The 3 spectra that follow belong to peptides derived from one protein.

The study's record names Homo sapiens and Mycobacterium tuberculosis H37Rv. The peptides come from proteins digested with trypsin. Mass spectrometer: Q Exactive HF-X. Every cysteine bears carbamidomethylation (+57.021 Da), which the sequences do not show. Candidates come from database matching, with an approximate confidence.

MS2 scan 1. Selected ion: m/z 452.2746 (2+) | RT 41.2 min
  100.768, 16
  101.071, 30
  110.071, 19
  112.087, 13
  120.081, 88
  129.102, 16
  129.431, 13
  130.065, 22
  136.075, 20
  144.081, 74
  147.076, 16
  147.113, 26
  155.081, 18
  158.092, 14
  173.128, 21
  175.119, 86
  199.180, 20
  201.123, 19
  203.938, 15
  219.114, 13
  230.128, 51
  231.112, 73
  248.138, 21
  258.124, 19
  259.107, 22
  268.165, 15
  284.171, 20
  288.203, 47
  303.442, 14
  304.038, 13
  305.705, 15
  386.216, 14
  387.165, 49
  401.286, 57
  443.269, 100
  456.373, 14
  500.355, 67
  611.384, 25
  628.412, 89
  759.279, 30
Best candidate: QFQVLLR (99%)
Marked peaks: 101.071 [a1] | 112.087 [Imm-R-NH3] | 120.081 [Imm-F] | 158.092 [y1-NH3] | 175.119 [y1] | 248.138 [a2] | 258.124 [b2-H2O] | 259.107 [b2-NH3] | 288.203 [y2] | 387.165 [b3-NH3] | 401.286 [y3] | 443.269 [p-H2O++] | 500.355 [y4] | 611.384 [y5-NH3] | 628.412 [y5]

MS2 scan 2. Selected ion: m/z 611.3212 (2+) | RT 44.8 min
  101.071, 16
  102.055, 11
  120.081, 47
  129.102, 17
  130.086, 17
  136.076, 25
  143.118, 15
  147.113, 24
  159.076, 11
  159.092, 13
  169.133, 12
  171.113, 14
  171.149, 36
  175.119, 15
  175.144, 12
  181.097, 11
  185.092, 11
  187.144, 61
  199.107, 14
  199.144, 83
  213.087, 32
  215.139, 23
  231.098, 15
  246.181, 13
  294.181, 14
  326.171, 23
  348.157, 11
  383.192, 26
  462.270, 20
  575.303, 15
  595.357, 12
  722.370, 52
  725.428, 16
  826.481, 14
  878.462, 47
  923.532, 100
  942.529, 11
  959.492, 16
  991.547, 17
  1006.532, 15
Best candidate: ETIGVFEAEVK (99%)
Marked peaks: 102.055 [a1] | 120.081 [Imm-F] | 129.102 [y1-H2O] | 130.086 [y1-NH3] | 147.113 [y1] | 213.087 [b2-H2O] | 231.098 [b2] | 246.181 [y2] | 326.171 [b3-H2O] | 348.157 [int. FEA] | 383.192 [b4-H2O] | 575.303 [y5] | 722.370 [y6] | 878.462 [y8] | 991.547 [y9]

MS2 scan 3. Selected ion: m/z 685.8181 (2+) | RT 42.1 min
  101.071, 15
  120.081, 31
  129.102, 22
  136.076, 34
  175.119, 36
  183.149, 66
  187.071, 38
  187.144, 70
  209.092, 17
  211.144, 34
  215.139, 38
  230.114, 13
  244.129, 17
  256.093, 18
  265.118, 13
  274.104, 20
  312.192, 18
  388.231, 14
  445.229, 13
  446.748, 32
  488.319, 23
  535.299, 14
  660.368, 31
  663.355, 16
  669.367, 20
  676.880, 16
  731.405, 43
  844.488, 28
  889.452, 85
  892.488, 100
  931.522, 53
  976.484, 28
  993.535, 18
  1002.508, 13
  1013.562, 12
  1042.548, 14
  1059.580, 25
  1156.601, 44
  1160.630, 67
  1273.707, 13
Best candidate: [Gln->pyro-Glu]-QPGESPEQFVNR (99%)
Marked peaks: 101.071 [Imm-Q] | 120.081 [Imm-F] | 175.119 [y1] | 209.092 [b2] | 256.093 [int. GES-H2O] | 274.104 [int. GES] | 388.231 [y3] | 445.229 [y7++] | 535.299 [y4] | 663.355 [y5] | 889.452 [y7] | 976.484 [y8]

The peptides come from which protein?
Possible transcriptional regulatory protein (Probably TetR-family) (Rv3058c, P95100, Mycobacterium tuberculosis).

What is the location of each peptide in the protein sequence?
QPGESPEQFVNR (91-102), QFQVLLR (138-144), ETIGVFEAEVK (145-155).

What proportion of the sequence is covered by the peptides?
Of 216 residues, they cover 30 (14%).